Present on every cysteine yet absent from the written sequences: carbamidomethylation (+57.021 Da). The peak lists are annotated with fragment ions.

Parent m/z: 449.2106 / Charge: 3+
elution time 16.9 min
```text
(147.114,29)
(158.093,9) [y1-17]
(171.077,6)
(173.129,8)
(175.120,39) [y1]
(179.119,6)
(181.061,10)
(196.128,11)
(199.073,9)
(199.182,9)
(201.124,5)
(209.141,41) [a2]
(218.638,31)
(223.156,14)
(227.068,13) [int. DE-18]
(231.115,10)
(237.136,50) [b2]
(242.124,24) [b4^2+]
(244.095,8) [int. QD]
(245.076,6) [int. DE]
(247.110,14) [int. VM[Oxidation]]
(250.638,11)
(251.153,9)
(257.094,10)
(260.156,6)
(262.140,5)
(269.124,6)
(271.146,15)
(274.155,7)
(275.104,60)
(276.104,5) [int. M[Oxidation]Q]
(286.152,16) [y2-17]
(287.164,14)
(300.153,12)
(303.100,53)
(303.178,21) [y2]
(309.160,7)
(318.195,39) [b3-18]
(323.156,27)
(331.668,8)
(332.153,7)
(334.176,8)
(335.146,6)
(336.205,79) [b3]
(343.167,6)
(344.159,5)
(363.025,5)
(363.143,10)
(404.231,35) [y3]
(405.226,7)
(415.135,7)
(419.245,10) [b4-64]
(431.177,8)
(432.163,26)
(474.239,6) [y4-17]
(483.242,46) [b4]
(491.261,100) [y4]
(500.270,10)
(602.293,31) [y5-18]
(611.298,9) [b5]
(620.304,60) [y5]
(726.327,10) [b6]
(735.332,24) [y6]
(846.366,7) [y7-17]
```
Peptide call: HVVM[Oxidation]QDESTQR
Match confidence: 99%
Chemical formula: C53H88N18O21S
Monoisotopic mass: 1344.6092 Da
Error: +0.6 ppm
Intensity explained: 58%
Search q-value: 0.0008
Peptide ends: one end was not made by the enzyme

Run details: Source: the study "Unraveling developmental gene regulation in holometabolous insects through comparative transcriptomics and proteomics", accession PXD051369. The sample was obtained from Bombyx mori. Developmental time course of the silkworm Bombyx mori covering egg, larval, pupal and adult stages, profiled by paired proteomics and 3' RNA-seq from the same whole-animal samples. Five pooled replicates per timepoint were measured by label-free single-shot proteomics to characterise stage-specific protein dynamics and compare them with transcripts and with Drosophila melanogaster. Experimental condition: material: whole animal; time: egg, freshly laid (white); stage: egg. The digestion used trypsin. The measurements used Orbitrap Exploris 480 as the mass spectrometer and HCD for fragmentation.